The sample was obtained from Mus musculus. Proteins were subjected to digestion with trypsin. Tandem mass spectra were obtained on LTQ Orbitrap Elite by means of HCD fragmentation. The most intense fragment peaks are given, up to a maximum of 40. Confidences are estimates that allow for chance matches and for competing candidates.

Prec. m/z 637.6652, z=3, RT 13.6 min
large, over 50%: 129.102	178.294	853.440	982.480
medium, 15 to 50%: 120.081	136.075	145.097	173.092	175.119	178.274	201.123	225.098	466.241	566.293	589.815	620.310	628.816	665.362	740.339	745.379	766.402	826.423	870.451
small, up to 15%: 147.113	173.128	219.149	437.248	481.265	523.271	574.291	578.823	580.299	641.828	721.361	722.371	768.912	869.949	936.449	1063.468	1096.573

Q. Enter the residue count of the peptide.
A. The peptide has 17 residues.

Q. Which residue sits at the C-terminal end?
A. Arginine [R].

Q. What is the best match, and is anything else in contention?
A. ATSDKANKLESTVEVYR - 99%

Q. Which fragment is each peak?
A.
- 136.08: imm(Y)
- 145.10: a_2
- 173.09: b_2
- 175.12: y_1
- 437.25: y_3
- 566.29: y_4
- 574.29: b_6
- 580.30: y_15+++
- 665.36: y_5
- 766.40: y_6
- 768.91: y_13++
- 826.42: y_14++
- 853.44: y_7
- 869.95: y_15++
- 870.45: y_15++ isotope
- 982.48: y_8